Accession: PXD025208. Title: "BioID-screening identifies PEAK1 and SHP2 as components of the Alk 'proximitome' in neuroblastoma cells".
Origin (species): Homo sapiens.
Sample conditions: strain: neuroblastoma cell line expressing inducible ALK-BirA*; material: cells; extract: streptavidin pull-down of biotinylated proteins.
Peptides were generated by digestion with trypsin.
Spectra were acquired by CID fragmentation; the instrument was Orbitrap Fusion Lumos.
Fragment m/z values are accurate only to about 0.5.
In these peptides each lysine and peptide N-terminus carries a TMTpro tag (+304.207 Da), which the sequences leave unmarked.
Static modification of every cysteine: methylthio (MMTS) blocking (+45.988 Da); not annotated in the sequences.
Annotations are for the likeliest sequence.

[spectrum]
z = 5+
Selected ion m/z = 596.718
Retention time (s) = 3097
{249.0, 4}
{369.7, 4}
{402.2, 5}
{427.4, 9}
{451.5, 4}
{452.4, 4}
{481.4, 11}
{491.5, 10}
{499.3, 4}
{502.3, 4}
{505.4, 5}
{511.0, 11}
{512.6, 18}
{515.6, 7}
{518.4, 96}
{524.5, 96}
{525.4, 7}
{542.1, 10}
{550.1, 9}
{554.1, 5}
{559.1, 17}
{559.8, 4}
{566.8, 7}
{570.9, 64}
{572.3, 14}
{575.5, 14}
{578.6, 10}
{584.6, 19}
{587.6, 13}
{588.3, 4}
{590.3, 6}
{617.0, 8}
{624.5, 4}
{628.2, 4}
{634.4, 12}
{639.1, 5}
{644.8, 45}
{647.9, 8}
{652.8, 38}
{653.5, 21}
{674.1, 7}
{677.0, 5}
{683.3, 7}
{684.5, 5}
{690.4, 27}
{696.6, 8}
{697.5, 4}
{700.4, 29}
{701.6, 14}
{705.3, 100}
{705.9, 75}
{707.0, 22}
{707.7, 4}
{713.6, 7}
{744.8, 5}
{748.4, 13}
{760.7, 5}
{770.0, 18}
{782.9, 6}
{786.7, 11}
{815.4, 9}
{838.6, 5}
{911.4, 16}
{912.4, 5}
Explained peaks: 402.2 is y3 +NIR | 572.3 is y5 +GI | 700.4 is y6 +Q | 815.4 is y7 +D | 652.8 is y9 2+ +GK | 481.4 is y10 3+ +H | 524.5 is y11 3+ +E | 644.8 is y14 3+ +FVD | 690.4 is y15 3+ +H | 505.4 is b2 +SL | 634.4 is b3 +E | 748.4 is b4 +N | 911.4 is b5 +Y | 647.9 is b8 2+ +HFV | 705.3 is b9 2+ +D | 770.0 is b10 2+ +E | 838.6 is b11 2+ +H | 578.6 is b12 3+ +G | 912.4 is b5 13C
Best match: SLENYHFVDEHGKDQGINIR
Reliability: secure, 99%
Mods: only the fixed ones
Formula: C119[13C]14H205N33[15N]4O40
Intensity explained: 45%
Bonds covered: 14 of 19
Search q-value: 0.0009
Protein's organism: Homo sapiens